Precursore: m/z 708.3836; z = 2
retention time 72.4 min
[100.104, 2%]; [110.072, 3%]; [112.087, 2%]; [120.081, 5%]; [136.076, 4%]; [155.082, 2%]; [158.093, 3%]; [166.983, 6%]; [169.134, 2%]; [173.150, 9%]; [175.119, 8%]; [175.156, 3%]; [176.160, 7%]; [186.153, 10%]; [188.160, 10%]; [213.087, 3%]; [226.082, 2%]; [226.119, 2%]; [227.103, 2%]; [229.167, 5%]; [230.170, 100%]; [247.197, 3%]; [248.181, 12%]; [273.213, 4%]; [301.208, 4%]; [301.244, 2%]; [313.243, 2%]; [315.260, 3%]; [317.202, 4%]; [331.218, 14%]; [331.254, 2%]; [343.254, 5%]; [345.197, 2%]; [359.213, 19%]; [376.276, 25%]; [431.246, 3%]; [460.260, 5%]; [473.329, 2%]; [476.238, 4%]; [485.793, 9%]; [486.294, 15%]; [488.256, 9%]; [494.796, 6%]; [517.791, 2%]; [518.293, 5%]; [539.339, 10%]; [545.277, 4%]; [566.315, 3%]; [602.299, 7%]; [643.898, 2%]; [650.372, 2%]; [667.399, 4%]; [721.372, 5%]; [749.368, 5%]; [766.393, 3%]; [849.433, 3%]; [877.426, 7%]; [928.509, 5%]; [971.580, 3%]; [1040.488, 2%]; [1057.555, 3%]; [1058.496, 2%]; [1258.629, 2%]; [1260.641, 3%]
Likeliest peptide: [+229.1629]-EEGGFQYK[+229.1629]
Posterior probability: 99%
Modified residues: a TMT 6/10/11-plex tag on the N-terminus and a TMT 6/10/11-plex tag on K8 | Molecular formula: C59[13C]8H100N12[15N]2O19 | Theoretical neutral mass: 1414.7498 Da | Precursor error: +2.0 ppm | Backbone bonds with an ion: 7 of 7 | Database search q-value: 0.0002 | Measured neutral mass: 1414.753 Da | Residues whose order the peaks leave open: none
Explained peaks:
intact tag	230.170
y1	376.276
b1	359.213
a1	331.218
y2	539.339
b2	488.256
b4	602.299
b6	877.426
imm(F)	120.081
a2	460.260
y6	928.509
a5	721.372
b5	749.368
b3	545.277
imm(Y)	136.076
y3	667.399
y7	1057.555
a6	849.433
b7	1040.488
y3-NH3	650.372

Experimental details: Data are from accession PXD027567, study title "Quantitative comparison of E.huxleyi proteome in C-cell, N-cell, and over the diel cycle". The sample is from Emiliania huxleyi. Digestion enzyme: trypsin. Run on Q Exactive HF, fragmented with HCD.